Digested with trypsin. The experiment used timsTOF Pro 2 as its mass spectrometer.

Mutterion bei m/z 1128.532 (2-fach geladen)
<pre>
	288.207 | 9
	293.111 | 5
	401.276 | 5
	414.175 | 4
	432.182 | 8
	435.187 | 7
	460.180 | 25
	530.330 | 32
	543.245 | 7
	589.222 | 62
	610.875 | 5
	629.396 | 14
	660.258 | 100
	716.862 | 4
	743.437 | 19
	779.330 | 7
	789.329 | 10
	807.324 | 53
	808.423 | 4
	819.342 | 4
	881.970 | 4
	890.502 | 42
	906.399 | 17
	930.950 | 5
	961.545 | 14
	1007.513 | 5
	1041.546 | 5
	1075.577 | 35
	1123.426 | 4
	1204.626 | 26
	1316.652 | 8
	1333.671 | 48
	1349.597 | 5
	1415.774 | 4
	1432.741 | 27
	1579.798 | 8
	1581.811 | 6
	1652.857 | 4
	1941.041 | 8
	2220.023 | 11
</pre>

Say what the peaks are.
288.207 [y2]; 293.111 [internal YE]; 435.187 [internal AYEA]; 460.180 [b4-NH3]; 530.330 [y4]; 589.222 [b5-NH3]; 629.396 [y5]; 660.258 [b6-NH3]; 716.862 [y12++]; 743.437 [y6]; 807.324 [b7-NH3]; 890.502 [y7]; 906.399 [b8-NH3]; 961.545 [y8]; 1007.513 [y17++]; 1075.577 [y9]; 1204.626 [y10]; 1316.652 [y11-NH3]; 1333.671 [y11]; 1432.741 [y12]; 1579.798 [y13]

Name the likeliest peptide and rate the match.
QNAYEAFVEENAFNVEILR (probable)

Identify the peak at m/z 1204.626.
It is y10 at m/z 1204.626: the last 10 residues (ENAFNVEILR), charge 1+.